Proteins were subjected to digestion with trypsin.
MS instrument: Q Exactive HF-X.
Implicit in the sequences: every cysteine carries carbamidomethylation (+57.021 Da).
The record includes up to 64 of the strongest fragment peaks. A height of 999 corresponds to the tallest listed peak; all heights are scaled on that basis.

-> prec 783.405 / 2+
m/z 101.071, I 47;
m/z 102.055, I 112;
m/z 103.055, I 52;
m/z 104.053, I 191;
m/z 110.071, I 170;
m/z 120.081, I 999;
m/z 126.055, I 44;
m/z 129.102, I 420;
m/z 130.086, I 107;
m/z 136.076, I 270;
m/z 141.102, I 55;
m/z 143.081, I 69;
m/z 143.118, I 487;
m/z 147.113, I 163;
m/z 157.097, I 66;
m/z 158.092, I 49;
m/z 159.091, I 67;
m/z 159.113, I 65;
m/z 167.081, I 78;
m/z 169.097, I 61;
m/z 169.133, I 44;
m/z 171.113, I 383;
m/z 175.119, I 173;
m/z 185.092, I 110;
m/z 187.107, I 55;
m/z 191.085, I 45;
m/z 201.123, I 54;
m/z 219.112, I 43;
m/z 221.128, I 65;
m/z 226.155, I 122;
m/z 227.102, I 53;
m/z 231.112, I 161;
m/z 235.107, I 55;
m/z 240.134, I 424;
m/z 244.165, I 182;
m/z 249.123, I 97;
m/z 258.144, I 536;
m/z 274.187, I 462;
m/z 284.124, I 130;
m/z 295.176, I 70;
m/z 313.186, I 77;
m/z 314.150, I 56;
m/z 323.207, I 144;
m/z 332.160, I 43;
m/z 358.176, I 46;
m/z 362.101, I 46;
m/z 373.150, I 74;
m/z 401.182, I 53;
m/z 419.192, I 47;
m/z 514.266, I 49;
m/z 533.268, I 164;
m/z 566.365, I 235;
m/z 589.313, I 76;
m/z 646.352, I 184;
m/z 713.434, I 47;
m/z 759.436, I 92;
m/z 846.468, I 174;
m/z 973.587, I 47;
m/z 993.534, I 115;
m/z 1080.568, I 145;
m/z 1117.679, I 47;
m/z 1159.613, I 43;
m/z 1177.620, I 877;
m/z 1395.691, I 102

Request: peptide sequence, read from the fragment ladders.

The precursor at m/z 783.405, charge 2+, has a neutral mass of 1564.795 Da.

Stepping through the y ions from the C-terminus, beginning from water plus a proton (19.018):
y1 175.119: +156.101 = R
y2 274.187: +99.068 = V
y ion 533.268: +259.081 = possibly C(+57.02) + V, or M + Q
y ion 646.352: +113.084 = L/I
y ion 759.436: +113.084 = L/I
y ion 846.468: +87.032 = S
y ion 993.534: +147.066 = F
y ion 1080.568: +87.034 = S
y ion 1177.620: +97.052 = P
y ion 1395.691: +218.071 = possibly A + M(+15.99), or M + S
Difference between MH+ and the last y ion: 170.11 = possibly A + V, or G + L/I

b ions: N-terminus first, starting mass one proton (1.007):
b2 171.113: +170.106 = possibly A + V, or G + L/I
b3 258.144: +87.031 = S

Between the cleavages of b 258.144 and y 1177.620, by the precursor mass: 131.05 = M

Putting the steps together: {170.106}SMPSFSLL{259.081}VR. This is not a full sequence. Leu and Ile weigh the same, so both are written L.

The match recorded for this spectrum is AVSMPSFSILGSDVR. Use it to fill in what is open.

170.106: AV, 170.106 by calculation
259.081: GSD, 259.080 by calculation
Peptide mass: 1564.792 Da (calculated).

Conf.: firm, 99%
Fragment matches: immonium F (120.081); y11 (1177.620); b3 (258.144); a2 (143.118); y2 (274.187); b3-H2O (240.134); b2 (171.113); immonium M (104.053); y6 (646.352); y8 (846.468); y1 (175.119); y5 (533.268); y10 (1080.568); y9 (993.534); int. PS (185.092); y13 (1395.691); y7 (759.436); int. PS-H2O (167.081); y11 2+ (589.313); int. PS-CO (157.097); int. VS-CO (159.113); int. VS-H2O (169.097); int. PSF-H2O (314.150); int. VS (187.107); int. SF (235.107); int. SI (201.123); y1-NH3 (158.092); int. PSFS (419.192); int. PSF (332.160); y11-H2O (1159.613)